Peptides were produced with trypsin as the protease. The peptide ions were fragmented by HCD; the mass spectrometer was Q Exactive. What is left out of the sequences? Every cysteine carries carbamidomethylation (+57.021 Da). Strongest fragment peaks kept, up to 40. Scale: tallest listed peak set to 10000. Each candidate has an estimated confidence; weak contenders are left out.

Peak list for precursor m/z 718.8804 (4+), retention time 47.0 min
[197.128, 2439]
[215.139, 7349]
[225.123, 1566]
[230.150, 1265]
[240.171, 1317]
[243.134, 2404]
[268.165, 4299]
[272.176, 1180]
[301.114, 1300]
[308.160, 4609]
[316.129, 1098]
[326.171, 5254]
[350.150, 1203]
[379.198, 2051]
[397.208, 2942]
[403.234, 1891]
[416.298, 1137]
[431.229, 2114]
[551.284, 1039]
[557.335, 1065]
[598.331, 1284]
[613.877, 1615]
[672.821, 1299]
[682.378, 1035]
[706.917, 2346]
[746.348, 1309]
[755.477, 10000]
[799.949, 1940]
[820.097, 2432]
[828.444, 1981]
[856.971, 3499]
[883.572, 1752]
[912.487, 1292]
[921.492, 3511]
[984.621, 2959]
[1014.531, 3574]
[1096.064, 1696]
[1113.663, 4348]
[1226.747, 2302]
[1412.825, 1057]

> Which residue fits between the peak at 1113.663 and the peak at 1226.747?
A gap of 113.084 fits leucine or isoleucine (L/I), residue mass 113.084.

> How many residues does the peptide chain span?
Number of residues: 24.

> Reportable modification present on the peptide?
The answer is no.

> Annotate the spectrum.
416.298 [y3 +IKR], 755.477 [y6 +PLE], 883.572 [y7 +K], 984.621 [y8 +T], 1113.663 [y9 +E], 557.335 [y9++], 1226.747 [y10 +I], 613.877 [y10++], 1412.825 [y11 +W], 706.917 [y11++], 799.949 [y13++ +GE], 856.971 [y14++ +N], 921.492 [y15++ +E], 1014.531 [y16++ +W], 1096.064 [y17++ +Y], 820.097 [y20+++ +PGL], 243.134 [b2 +EI], 682.378 [b7], 912.487 [y15-H2O++], 225.123 [b2-H2O], 326.171 [b3-H2O], 397.208 [b4-H2O], 551.284 [b6-H2O], 215.139 [a2], 230.150 [internal TK], 268.165 [internal PGL], 301.114 [internal ENG], 316.129 [internal WE], 350.150 [internal YW], 431.229 [internal PGLY], 746.348 [internal PGLYWE]

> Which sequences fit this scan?
1. EITAPGLYWENGEWIETKPLEIKR | 0.99